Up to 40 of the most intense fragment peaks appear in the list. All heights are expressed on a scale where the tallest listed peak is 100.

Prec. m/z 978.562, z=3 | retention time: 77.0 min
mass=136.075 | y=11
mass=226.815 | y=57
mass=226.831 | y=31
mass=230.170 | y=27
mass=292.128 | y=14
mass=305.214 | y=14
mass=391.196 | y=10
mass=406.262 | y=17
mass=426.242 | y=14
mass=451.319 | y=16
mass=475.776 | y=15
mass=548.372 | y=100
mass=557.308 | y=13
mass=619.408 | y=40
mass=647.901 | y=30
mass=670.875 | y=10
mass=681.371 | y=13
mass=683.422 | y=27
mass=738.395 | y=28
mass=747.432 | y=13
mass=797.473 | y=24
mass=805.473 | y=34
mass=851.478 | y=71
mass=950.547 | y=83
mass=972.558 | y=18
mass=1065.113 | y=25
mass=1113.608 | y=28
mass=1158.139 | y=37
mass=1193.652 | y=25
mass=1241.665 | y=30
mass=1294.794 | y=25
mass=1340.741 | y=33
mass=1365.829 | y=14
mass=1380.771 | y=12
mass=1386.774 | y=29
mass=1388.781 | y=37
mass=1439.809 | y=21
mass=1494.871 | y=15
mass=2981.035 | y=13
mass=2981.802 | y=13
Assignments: 548.372 [y2]; 950.547 [b7]; 851.478 [b6]; 619.408 [y3]; 1158.139 [b17++]; 805.473 [y5]; 1340.741 [b10]; 1241.665 [b9]; 647.901 [y7++]; 738.395 [b5]; 1113.608 [b8]; 683.422 [y8++]; 1193.652 [b18++]; 1294.794 [y7]; 1065.113 [b15++]; 797.473 [y10++]; 1439.809 [b11]; 972.558 [precursor-H2O+++]; 406.262 [b1]; 451.319 [y1]; 1494.871 [y9]; 1365.829 [y8]; 292.128 [int YQ]; 305.214 [tag ion]; 681.371 [b4]; 136.075 [Imm-Y]; 391.196 [int VYQ]
Best hit: (tmtpro)-TSSTGLVYQVVEAGK(tmtpro)GEAPK(tmtpro) [99%]
Elemental formula: C112[13C]21H220N26[15N]6O40 | Calculated monoisotopic mass: 2932.6691 Da | Share of listed intensity explained: 74% | Bonds covered: 15 of 19

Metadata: Enzymatic digestion was performed using trypsin. Spectra from Orbitrap Fusion Lumos.